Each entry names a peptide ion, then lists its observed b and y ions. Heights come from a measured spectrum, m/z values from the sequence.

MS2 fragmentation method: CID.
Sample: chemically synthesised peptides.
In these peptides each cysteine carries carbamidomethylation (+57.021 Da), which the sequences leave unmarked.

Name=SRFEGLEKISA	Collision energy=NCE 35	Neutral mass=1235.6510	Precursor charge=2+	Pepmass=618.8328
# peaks
177.087 0.4 <y2>
244.140 1.0 <b2>
274.158 0.1 <y5^2>
290.171 1.7 <y3>
330.700 0.1 <y6^2>
359.211 0.1 <y7^2>
391.209 0.7 <b3>
410.203 0.3 <b7^2>
418.266 4.3 <y4>
474.251 3.5 <b8^2>
497.266 0.1 <y9^2>
520.251 8.3 <b4>
530.793 100.0 <b9^2>
547.309 2.2 <y5>
574.309 23.0 <b10^2>
577.273 1.3 <b5>
660.393 0.2 <y6>
690.357 14.6 <b6>
717.414 2.5 <y7>
819.400 33.4 <b7>
846.457 0.4 <y8>
947.495 29.2 <b8>
993.525 0.9 <y9>
1060.579 2.3 <b9>

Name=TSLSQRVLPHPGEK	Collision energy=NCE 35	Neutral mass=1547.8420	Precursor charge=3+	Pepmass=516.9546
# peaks
147.113 0.3 <y1>
167.092 0.1 <y3^2>
189.087 7.5 <b2>
215.618 1.5 <y4^2>
276.155 1.6 <y2>
284.148 7.2 <y5^2>
302.171 1.1 <b3>
332.674 9.1 <y6^2>
337.185 1.6 <b6^2>
386.719 6.8 <b7^2>
389.203 3.2 <b4>
389.216 3.2 <y7^2>
430.230 13.9 <y4>
438.751 1.6 <y8^2>
443.261 14.0 <b8^2>
491.788 3.5 <b9^2>
517.262 0.1 <b5>
560.317 5.6 <b10^2>
567.289 2.5 <y5>
580.830 7.5 <y10^2>
608.844 1.9 <b11^2>
624.346 42.2 <y11^2>
637.354 3.7 <b12^2>
664.341 59.6 <y6>
673.363 3.4 <b6>
680.888 100.0 <y12^2>
701.875 11.5 <b13^2>
724.404 23.1 <y13^2>
772.431 8.0 <b7>
777.425 3.6 <y7>
876.494 0.5 <y8>
885.515 7.1 <b8>
982.568 0.1 <b9>
1032.595 0.1 <y9>
1119.627 0.3 <b10>

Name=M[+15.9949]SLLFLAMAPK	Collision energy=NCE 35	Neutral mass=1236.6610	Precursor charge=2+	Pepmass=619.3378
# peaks
235.075 27.0 <b2>
244.166 24.3 <y2>
259.144 0.2 <y5^2>
315.203 37.4 <y3>
315.686 2.9 <y6^2>
348.159 51.3 <b3>
389.220 0.4 <y7^2>
446.243 17.9 <y4>
461.243 32.6 <b4>
502.304 1.5 <y9^2>
517.280 31.7 <y5>
608.311 13.8 <b5>
630.364 32.0 <y6>
721.395 11.9 <b6>
777.433 95.4 <y7>
792.432 13.5 <b7>
890.517 100.0 <y8>
923.473 37.8 <b8>
994.510 38.8 <b9>
1003.601 27.4 <y9>
1090.633 5.5 <y10>
1091.563 2.5 <b10>

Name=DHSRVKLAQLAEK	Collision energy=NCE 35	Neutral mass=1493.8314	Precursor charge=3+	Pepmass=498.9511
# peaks
147.113 5.9 <y1>
174.100 0.6 <y3^2>
248.617 1.8 <b4^2>
253.093 24.0 <b2>
276.155 4.7 <y2>
294.671 0.7 <y5^2>
298.151 1.7 <b5^2>
330.190 0.6 <y6^2>
340.125 3.7 <b3>
347.193 6.9 <y3>
362.198 19.4 <b6^2>
386.732 8.6 <y7^2>
418.741 16.3 <b7^2>
454.259 50.0 <b8^2>
518.288 5.4 <b9^2>
574.830 16.2 <b10^2>
578.364 8.4 <y10^2>
588.335 15.4 <y5>
595.295 8.1 <b5>
610.349 16.7 <b11^2>
621.880 100.0 <y11^2>
659.372 29.0 <y6>
674.870 35.4 <b12^2>
690.410 1.2 <y12^2>
723.390 8.2 <b6>
772.456 19.3 <y7>
836.474 1.3 <b7>
900.551 2.0 <y8>
907.511 1.0 <b8>
999.620 0.4 <y9>
1035.569 0.7 <b9>
1148.653 0.1 <b10>

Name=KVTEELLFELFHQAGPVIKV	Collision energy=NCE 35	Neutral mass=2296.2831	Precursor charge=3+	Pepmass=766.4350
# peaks
228.171 1.2 <b2>
246.181 9.1 <y2>
278.197 0.4 <y5^2>
294.155 1.3 <b5^2>
329.218 1.7 <b3>
342.226 1.4 <y7^2>
350.697 0.8 <b6^2>
359.265 4.3 <y3>
406.255 0.3 <y8^2>
407.239 2.0 <b7^2>
458.261 4.5 <b4>
458.334 4.5 <y4>
474.785 5.3 <y9^2>
480.774 2.6 <b8^2>
545.295 3.0 <b9^2>
548.319 2.9 <y10^2>
555.386 7.1 <y5>
587.304 6.8 <b5>
604.861 7.6 <y11^2>
612.408 11.8 <y6>
669.382 7.6 <y12^2>
675.371 7.1 <b11^2>
683.445 20.4 <y7>
700.388 15.4 <b6>
742.917 21.8 <y13^2>
799.459 12.3 <y14^2>
807.930 18.5 <b13^2>
811.504 11.1 <y8>
813.472 10.8 <b7>
843.448 22.2 <b14^2>
856.001 15.4 <y15^2>
871.959 17.0 <b15^2>
920.486 22.4 <b16^2>
920.522 22.4 <y16^2>
948.562 18.3 <y9>
960.540 11.7 <b8>
970.020 77.7 <b17^2>
985.043 14.5 <y17^2>
1026.562 100.0 <b18^2>
1035.567 94.4 <y18^2>
1085.101 70.0 <y19^2>
1089.583 14.0 <b9>
1090.609 15.1 <b19^2>
1095.631 6.6 <y10>
1202.667 6.1 <b10>
1208.715 2.3 <y11>
1337.758 1.5 <y12>
1349.735 6.2 <b11>
1484.826 1.9 <y13>
1486.794 2.3 <b12>
1597.910 0.8 <y14>
1614.853 0.3 <b13>
1685.890 1.2 <b14>
1710.994 0.3 <y15>
1742.911 0.5 <b15>
1939.032 0.1 <b17>

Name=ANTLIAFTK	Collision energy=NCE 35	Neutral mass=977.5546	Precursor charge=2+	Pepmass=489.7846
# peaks
147.113 2.4 <y1>
186.087 28.2 <b2>
248.160 14.7 <y2>
287.135 27.6 <b3>
290.179 0.3 <y5^2>
395.229 29.6 <y3>
397.245 4.5 <y7^2>
400.219 22.9 <b4>
454.266 7.6 <y8^2>
466.266 58.6 <y4>
513.303 23.0 <b5>
579.350 100.0 <y5>
584.340 15.9 <b6>
692.434 53.8 <y6>
731.409 9.2 <b7>
793.482 75.3 <y7>
832.456 5.9 <b8>
907.525 1.8 <y8>

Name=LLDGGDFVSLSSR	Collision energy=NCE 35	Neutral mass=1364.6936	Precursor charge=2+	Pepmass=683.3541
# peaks
227.175 9.8 <b2>
262.151 3.1 <y2>
342.202 1.9 <b3>
349.183 14.7 <y3>
398.222 1.6 <y7^2>
399.224 2.1 <b4>
456.245 3.7 <b5>
462.267 8.4 <y4>
484.246 1.6 <y9^2>
549.299 47.6 <y5>
570.270 70.3 <y11^2>
571.272 13.1 <b6>
626.812 43.0 <y12^2>
648.367 19.6 <y6>
718.341 4.3 <b7>
795.436 19.6 <y7>
817.409 14.4 <b8>
904.441 3.9 <b9>
910.463 6.6 <y8>
967.484 12.3 <y9>
1017.525 7.4 <b10>
1024.506 7.7 <y10>
1104.557 4.7 <b11>
1139.533 100.0 <y11>
1191.589 0.5 <b12>
1252.617 0.6 <y12>